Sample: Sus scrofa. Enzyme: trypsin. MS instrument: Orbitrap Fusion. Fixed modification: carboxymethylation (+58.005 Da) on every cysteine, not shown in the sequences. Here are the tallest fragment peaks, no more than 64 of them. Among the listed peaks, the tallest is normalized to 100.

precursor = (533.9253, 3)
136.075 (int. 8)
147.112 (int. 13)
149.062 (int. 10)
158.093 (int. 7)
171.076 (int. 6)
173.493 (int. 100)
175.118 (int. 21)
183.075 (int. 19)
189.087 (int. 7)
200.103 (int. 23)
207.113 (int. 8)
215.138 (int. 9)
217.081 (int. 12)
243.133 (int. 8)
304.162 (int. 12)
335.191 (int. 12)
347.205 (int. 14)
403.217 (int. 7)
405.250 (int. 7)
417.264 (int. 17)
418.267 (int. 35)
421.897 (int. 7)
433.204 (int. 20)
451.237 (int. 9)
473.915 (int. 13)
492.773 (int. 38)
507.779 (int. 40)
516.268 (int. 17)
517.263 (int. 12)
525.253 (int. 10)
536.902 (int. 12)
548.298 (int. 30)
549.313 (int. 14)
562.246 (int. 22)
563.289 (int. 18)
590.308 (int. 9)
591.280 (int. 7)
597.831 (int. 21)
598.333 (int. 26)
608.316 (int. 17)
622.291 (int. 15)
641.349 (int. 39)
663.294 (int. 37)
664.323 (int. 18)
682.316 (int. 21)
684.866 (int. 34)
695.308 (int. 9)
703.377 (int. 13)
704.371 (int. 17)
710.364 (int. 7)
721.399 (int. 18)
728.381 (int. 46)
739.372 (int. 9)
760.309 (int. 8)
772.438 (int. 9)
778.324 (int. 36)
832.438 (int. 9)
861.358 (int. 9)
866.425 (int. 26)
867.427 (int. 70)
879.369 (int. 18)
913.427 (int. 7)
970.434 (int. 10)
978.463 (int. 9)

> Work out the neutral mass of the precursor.
1598.754 Da, i.e. (m/z − 1.00728) × 3.

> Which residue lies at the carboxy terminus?
The residue is arginine (R).

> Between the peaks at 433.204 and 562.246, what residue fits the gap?
It works out to 129.042, which fits glutamate (E) (residue mass 129.043).

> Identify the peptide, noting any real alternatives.
#1 QVHVSGITDTEEER | 99%

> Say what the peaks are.
663.294 -> y5+, 778.324 -> y6+, 562.246 -> y4+, 175.118 -> y1+, 433.204 -> y3+, 879.369 -> y7+, 721.399 -> b7+, 704.371 -> b7-NH3+, 608.316 -> b6+, 304.162 -> y2+, 590.308 -> b6-H2O+, 861.358 -> y7-H2O+, 760.309 -> y6-H2O+, 403.217 -> b8-NH3++, 158.093 -> y1-NH3+

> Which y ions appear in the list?
y1, y2, y3, y4, y5, y6 and y7.

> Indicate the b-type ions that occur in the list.
b6 and b7.